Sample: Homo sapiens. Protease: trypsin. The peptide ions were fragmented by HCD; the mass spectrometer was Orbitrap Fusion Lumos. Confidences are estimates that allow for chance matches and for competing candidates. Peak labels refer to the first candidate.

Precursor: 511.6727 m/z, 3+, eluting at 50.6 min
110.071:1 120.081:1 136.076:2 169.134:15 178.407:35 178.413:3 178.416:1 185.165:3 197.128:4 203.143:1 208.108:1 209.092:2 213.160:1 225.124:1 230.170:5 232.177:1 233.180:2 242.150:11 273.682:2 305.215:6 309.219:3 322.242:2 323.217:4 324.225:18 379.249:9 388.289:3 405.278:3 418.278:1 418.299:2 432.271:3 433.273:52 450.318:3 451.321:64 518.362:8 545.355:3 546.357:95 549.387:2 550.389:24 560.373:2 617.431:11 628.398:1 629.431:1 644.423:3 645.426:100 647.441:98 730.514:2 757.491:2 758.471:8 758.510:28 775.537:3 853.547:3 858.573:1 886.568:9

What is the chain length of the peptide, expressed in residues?
Residue count: 8.

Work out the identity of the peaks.
- y1 +K(tmtpro), 451.321
- y2 +V, 550.389
- y3 +P, 647.441
- y3^2, 324.225
- b1 +(tmtpro)-Q, 433.273
- b2 +L, 546.357
- b3 +V, 645.426
- b4 +L, 758.510
- b5 +Q, 886.568
- y3-H2O, 629.431
- y4-H2O, 757.491
- y4-NH3, 758.471
- b3-NH3, 628.398
- a1, 405.278
- a2, 518.362
- a3, 617.431
- a4, 730.514
- a5, 858.573
- internal-PV-CO, 169.134
- internal-LV-CO, 185.165
- internal-PV, 197.128
- internal-LV, 213.160
- internal-LQ, 242.150
- cleaved tag, 305.215

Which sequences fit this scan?
(tmtpro)-QLVLQPVK(tmtpro)
Match probability: 99%
Competing matches: none close

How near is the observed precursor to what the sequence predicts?
+1.0 ppm, based on a calculated m/z of 511.6722.

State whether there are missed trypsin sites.
No, none.

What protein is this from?
Chromodomain-helicase-DNA-binding protein 8 (CHD8, Q9HCK8), residues 247 to 254.

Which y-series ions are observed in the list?
y1, y2 and y3.